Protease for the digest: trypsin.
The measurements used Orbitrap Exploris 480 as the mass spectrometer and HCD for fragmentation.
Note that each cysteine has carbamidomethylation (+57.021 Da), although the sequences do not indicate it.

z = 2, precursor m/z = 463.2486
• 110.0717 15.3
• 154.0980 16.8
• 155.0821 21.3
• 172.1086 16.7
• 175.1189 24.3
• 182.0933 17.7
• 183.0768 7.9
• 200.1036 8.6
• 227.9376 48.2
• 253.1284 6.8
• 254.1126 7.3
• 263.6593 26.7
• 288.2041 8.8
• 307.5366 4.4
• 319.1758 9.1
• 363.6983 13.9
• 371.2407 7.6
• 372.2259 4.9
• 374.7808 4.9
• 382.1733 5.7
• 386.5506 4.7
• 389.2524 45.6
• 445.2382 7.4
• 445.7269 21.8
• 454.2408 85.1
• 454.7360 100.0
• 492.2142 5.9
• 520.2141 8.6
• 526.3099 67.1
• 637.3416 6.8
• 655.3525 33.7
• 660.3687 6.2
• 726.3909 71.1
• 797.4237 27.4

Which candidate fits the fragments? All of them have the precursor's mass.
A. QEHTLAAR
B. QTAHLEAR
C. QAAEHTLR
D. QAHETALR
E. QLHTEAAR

Candidate C, QAAEHTLR. The number of matched b and y ions is 2 for A, 2 for B, 10 for C, 6 for D and 2 for E.

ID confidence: secure, 99%
Peak labels: {"454.7360": "precursor-NH3 2+", "454.2408": "precursor-H2O 2+", "726.3909": "y6", "526.3099": "y4", "389.2524": "y3", "655.3525": "y5", "797.4237": "y7", "263.6593": "y4 2+", "175.1189": "y1", "182.0933": "b2-H2O", "172.1086": "a2", "110.0717": "immonium H", "363.6983": "y6 2+", "319.1758": "y5-H2O 2+", "288.2041": "y2", "520.2141": "b5-NH3", "200.1036": "b2", "183.0768": "b2-NH3", "371.2407": "y3-H2O", "254.1126": "b3-NH3", "637.3416": "y5-H2O", "253.1284": "b3-H2O", "382.1733": "b4-H2O", "372.2259": "y3-NH3"}